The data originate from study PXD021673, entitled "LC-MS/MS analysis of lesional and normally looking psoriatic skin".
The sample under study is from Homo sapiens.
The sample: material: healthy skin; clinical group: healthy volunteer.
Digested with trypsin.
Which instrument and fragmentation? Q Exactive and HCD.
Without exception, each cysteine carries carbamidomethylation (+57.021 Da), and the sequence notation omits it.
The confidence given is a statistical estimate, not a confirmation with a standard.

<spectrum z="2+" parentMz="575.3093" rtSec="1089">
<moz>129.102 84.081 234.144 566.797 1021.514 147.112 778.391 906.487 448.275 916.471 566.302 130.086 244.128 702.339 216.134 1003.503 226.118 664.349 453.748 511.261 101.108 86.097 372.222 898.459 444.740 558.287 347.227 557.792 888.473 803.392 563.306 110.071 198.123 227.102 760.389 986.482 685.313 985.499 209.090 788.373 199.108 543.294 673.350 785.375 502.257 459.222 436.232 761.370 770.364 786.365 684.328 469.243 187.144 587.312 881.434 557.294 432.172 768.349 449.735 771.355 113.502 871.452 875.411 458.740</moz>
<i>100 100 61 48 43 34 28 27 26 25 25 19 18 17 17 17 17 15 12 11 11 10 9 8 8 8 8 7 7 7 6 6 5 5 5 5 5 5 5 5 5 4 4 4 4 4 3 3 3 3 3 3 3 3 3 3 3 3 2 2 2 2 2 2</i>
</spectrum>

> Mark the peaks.
147.112 = y(1)+ +K; 234.144 = y(2)+ +S; 347.227 = y(3)+ +L; 448.275 = y(4)+ +T; 563.306 = y(5)+ +D; 664.349 = y(6)+ +T; 778.391 = y(7)+ +N; 906.487 = y(8)+ +K; 453.748 = y(8)++; 1021.514 = y(9)+ +D; 511.261 = y(9)++; 244.128 = b(2)+ +KD; 372.222 = b(3)+ +K; 587.312 = b(5)+ +NT; 702.339 = b(6)+ +D; 803.392 = b(7)+ +T; 916.471 = b(8)+ +L; 458.740 = b(8)++; 1003.503 = b(9)+ +S; 502.257 = b(9)++; 129.102 = y(1)-H2O+; 130.086 = y(1)-NH3+; 760.389 = y(7)-H2O+; 761.370 = y(7)-NH3+; 888.473 = y(8)-H2O+; 444.740 = y(8)-H2O++; 226.118 = b(2)-H2O+; 227.102 = b(2)-NH3+; 469.243 = b(4)-NH3+; 684.328 = b(6)-H2O+; 685.313 = b(6)-NH3+; 785.375 = b(7)-H2O+; 786.365 = b(7)-NH3+; 898.459 = b(8)-H2O+; 449.735 = b(8)-H2O++; 985.499 = b(9)-H2O+; 986.482 = b(9)-NH3+; 101.108 = a(1)+; 216.134 = a(2)+; 566.302 = precursor-H2O++; 566.797 = precursor-NH3++; 432.172 = internal NTDT; 84.081 = imm. K-NH3; 86.097 = imm. L/I

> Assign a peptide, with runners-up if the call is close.
- KDKNTDTLSK 99%

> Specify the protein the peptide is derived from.
Filaggrin (FLG, P20930), residues 21 to 30.

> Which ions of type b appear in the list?
b2, b3, b5, b6, b7, b8 and b9.

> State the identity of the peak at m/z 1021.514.
The ion y(9)+ accounts for m/z 1021.514: the last 9 residues (DKNTDTLSK), charge 1+.